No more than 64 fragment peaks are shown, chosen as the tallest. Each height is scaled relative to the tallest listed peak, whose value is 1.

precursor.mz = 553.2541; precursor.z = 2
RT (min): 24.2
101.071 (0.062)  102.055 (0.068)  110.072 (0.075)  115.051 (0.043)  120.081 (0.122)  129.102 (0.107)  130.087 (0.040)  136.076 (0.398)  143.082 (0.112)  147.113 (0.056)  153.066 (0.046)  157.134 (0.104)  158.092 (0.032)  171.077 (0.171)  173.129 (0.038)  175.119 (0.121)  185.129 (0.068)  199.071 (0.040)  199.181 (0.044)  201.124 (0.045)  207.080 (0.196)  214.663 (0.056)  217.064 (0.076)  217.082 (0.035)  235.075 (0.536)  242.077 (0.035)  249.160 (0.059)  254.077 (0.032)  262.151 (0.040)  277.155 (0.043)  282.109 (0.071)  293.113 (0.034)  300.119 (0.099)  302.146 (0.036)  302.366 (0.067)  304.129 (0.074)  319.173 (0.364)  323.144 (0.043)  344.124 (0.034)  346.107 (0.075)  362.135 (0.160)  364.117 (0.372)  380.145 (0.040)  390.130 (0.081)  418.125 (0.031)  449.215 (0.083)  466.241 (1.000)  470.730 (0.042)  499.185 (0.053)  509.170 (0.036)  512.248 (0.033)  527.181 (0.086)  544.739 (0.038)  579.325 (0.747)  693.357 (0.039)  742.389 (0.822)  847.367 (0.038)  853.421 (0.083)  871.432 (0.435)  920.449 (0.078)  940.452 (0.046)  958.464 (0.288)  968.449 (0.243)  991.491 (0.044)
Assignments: y1+ 175.119; y2+ 262.151; y3+ 319.173; y4+ 466.241; y5+ 579.325; y6+ 742.389; y7+ 871.432; y8+ 958.464; b2+ 235.075; b3+ 364.117; b4+ 527.181; y1-NH3+ 158.092; y3-NH3+ 302.146; y4-NH3+ 449.215; y7-H2O+ 853.421; y8-H2O+ 940.452; y8-H2O++ 470.730; b2-CH4SO+ 171.077; b2-H2O+ 217.064; b3-CH4SO+ 300.119; b3-H2O+ 346.107; b4-H2O+ 509.170; a2+ 207.080; a4+ 499.185; p-NH3++ 544.739; int SE-H2O 199.071; int SE 217.082; int YI-CO 249.160; int YI 277.155; int EY 293.113; int SEY-H2O 362.135; int SEY 380.145; imm E 102.055; imm F 120.081; imm Y 136.076
Candidate peptides: {"M(+15.99)SEYIFGSR": 0.99}
PTMs: oxidation on M1 | Chemical formula: C48H72N12O16S | Theoretical neutral mass: 1104.4910 Da | Precursor error: +2.4 ppm | Cleavages seen: 8 of 8 | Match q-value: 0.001 | Protein: Small ribosomal subunit protein uS2 (rpsB, Q5ZUS8) | Protein's organism: Legionella pneumophila | Neutral mass: 1104.494 Da | Residues whose order the peaks leave open: none

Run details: Organism of origin: Legionella pneumophila. Digestion protease: trypsin. Instrument: Q Exactive; fragmentation: HCD.